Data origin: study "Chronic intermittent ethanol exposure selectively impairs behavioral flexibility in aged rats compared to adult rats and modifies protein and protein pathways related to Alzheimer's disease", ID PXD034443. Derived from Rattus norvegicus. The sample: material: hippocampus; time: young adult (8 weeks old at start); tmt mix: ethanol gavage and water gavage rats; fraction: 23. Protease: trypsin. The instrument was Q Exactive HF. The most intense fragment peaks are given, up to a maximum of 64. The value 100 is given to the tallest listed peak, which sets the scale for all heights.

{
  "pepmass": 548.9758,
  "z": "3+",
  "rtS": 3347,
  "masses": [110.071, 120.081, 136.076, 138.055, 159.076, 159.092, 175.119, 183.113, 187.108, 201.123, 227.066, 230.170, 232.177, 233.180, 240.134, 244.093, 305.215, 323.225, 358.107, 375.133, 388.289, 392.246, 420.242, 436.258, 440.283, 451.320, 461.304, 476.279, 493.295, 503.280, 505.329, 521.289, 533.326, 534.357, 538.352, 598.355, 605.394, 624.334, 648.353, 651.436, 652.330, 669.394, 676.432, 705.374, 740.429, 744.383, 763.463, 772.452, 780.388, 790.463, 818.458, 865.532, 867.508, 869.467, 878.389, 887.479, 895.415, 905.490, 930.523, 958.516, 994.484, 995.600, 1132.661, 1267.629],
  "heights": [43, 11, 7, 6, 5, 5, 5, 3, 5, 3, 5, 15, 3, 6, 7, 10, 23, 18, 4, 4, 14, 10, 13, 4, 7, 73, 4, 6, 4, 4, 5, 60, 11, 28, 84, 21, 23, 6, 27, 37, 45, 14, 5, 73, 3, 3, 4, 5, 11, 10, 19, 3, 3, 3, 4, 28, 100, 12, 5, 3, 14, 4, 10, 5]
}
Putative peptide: [TMTpro]-DIDGLSAAM[Oxidation]K[TMTpro]
Assignment confidence: confident
PTMs: a TMTpro tag on the N-terminus, oxidation on M9 and a TMTpro tag on K10; Neutral mass: 1643.906 Da
Annotated peaks:
mz,ion
305.22,tag ion
392.25,a1
420.24,b1
451.32,y1
505.33,a2
533.33,b2
534.36,y2-CH4SO
598.36,y2
605.39,y3-CH4SO
648.35,b3
669.39,y3
676.43,y4-CH4SO
705.37,b4
740.43,y4
763.46,y5-CH4SO
790.46,a5
818.46,b5
887.48,b6-H2O
905.49,b6
958.52,b7-H2O
Likely co-fragmented peptide: [TMTpro]-SEMQDVISK[TMTpro] [z=3] - b2 521.29, y2 538.35, y3 651.44, b3 652.33, b4 780.39, y5 865.53, b5 895.42, b6 994.48